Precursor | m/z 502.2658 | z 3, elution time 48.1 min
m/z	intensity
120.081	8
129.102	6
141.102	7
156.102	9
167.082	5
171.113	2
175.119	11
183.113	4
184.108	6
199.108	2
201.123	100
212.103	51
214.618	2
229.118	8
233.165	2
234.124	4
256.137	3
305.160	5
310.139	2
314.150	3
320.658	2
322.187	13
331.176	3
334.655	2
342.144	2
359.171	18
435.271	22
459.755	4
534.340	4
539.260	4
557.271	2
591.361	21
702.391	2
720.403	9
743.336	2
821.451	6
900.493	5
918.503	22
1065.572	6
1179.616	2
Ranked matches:
* DIPNFPTEGVIFR, 99%
Modified residues: none | Monoisotopic mass: 1503.7722 Da | Source protein: Adenine phosphoribosyltransferase (apt, B5Y8Y0) | Location: 12-24
Fragment annotation:
120.081	8	Imm-F
129.102	6	?
141.102	7	?
156.102	9	?
167.082	5	?
171.113	2	PT-CO internal
175.119	11	y1
183.113	4	?
184.108	6	PN-CO internal
199.108	2	PT internal
201.123	100	a2
212.103	51	PN internal
214.618	2	?
229.118	8	b2
233.165	2	?
234.124	4	?
256.137	3	?
305.160	5	y2-NH3
310.139	2	?
314.150	3	?
320.658	2	?
322.187	13	y2
331.176	3	?
334.655	2	?
342.144	2	?
359.171	18	PNF internal
435.271	22	y3
459.755	4	y8(2+)
534.340	4	y4
539.260	4	?
557.271	2	PNFPT internal
591.361	21	y5
702.391	2	y6-H2O
720.403	9	y6
743.336	2	?
821.451	6	y7
900.493	5	y8-H2O
918.503	22	y8
1065.572	6	y9
1179.616	2	y10

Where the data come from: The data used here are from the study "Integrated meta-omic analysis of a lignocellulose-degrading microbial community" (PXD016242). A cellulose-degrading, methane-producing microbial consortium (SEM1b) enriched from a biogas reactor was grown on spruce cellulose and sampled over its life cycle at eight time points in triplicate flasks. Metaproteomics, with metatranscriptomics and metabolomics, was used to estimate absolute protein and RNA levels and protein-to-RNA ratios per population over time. Experimental condition: organism: SEM1b microbial consortium (Ruminiclostridium thermocellum, Coprothermobacter proteolyticus, Methanothermobacter thermautotrophicus and others); material: cells from culture; medium: spruce cellulose medium; time: 13 h. The proteins underwent trypsin digestion. Setup: Q Exactive, HCD.